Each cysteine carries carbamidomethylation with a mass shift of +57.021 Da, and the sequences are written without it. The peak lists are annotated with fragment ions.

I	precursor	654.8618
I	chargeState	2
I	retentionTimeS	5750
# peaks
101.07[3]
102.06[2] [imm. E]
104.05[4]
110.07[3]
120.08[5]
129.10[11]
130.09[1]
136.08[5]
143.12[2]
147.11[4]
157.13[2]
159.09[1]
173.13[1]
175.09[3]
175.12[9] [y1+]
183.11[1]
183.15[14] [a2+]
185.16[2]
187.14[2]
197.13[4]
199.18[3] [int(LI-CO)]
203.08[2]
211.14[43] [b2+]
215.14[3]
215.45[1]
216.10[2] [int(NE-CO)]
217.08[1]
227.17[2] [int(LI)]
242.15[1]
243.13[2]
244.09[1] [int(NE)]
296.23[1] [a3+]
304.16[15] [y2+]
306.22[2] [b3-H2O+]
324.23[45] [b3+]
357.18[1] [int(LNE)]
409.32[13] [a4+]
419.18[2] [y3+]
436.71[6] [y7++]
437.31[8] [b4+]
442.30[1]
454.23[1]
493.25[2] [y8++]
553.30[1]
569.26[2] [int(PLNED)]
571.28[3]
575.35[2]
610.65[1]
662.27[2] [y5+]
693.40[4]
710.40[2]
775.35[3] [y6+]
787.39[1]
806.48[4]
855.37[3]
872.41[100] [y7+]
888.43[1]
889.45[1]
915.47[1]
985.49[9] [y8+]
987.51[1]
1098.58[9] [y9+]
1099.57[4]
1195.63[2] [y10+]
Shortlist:
  LPLIPLNEDER (almost certain, 99%)
Elemental formula: C58H97N15O19
Theoretical neutral mass: 1307.7085 Da
Error: +0.4 ppm
Explained intensity: 75%
Taxon: Bacillus atrophaeus
Order taken from the database: N7-E8

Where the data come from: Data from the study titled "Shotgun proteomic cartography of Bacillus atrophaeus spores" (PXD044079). The sample comes from Bacillus atrophaeus ATCC 9372. Spore proteins briefly migrated on SDS-PAGE, excised as a single band, trypsin digested, and analysed by LC-MS/MS on a Q Exactive HF. Experimental condition: strain: ATCC 9372; material: spores; extract: SDS-PAGE single band, trypsin digest. Protease for the digest: trypsin. MS/MS acquired on Q Exactive HF.